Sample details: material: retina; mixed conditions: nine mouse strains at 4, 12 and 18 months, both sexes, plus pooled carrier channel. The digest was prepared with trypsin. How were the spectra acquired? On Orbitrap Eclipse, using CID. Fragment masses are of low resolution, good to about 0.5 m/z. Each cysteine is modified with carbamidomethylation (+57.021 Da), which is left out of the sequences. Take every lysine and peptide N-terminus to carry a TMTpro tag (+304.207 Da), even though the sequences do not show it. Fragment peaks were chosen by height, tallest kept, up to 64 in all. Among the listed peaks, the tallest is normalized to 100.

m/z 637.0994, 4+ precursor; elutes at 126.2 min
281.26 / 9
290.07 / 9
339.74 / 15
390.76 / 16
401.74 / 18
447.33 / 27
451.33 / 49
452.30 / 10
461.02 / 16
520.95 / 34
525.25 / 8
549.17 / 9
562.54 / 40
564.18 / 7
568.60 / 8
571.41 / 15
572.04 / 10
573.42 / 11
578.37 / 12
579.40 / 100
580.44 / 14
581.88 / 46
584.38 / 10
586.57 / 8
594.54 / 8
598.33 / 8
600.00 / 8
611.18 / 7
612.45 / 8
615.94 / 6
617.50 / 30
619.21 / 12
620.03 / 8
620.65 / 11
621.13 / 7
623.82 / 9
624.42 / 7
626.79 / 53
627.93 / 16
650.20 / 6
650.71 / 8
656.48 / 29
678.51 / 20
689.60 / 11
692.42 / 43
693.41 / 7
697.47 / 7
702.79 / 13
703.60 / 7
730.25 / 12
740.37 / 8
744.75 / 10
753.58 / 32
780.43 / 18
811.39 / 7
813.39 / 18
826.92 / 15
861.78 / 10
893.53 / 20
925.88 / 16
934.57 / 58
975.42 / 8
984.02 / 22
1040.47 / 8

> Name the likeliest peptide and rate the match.
MIACLFTELNQNQVQK, secure

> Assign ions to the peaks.
y3²⁺ at 339.74, y1 at 451.33, y1+i at 452.30, y5²⁺ at 461.02, b6²⁺ at 520.95, y2 at 579.40, y2+i at 580.44, y7²⁺ at 581.88, b8-H2O²⁺ at 626.79, y3 at 678.51, b9²⁺ at 692.42, y9²⁺ at 702.79, b10-H2O²⁺ at 740.37, y10²⁺ at 753.58, b4 at 780.43, b11²⁺ at 813.39, y11²⁺ at 826.92, b5 at 893.53, b13²⁺ at 934.57, b14²⁺ at 984.02, b6 at 1040.47